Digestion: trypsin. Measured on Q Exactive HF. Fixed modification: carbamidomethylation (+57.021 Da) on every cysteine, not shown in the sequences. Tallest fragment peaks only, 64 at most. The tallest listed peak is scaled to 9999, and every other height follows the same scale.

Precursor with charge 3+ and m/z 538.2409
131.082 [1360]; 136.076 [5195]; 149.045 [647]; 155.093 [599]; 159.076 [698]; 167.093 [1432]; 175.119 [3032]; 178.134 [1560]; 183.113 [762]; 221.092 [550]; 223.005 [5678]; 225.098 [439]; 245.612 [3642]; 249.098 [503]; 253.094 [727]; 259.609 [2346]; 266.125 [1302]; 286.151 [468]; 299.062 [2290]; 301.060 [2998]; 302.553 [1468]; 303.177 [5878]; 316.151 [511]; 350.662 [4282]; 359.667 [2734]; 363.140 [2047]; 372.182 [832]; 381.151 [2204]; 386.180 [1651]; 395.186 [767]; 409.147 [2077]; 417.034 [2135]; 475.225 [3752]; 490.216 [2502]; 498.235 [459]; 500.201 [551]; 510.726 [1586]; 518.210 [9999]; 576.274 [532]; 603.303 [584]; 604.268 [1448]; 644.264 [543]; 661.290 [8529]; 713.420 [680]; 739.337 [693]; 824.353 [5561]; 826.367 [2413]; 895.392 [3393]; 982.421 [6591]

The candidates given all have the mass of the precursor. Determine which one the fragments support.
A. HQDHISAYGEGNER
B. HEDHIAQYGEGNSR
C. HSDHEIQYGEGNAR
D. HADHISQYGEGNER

Answer A: HQDHISAYGEGNER. Ion matches (b and y): 14 for A, 1 for B, 2 for C and 6 for D.

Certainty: firm
Fragment matches: 131.082: internal-SA-CO; 136.076: imm. Y; 159.076: internal-SA; 175.119: y(1); 221.092: internal-YG; 225.098: internal-DH-CO; 249.098: b(2)-NH3; 253.094: internal-DH; 259.609: b(4)^2+; 266.125: b(2); 286.151: y(2)-H2O; 316.151: b(5)^2+; 350.662: b(6)-H2O^2+; 359.667: b(6)^2+; 363.140: b(3)-H2O; 381.151: b(3); 386.180: b(7)-H2O^2+; 395.186: b(7)^2+; 475.225: y(4); 490.216: a(4); 500.201: b(4)-H2O; 518.210: b(4); 604.268: y(5); 644.264: y(6)-NH3; 661.290: y(6); 824.353: y(7); 895.392: y(8); 982.421: y(9)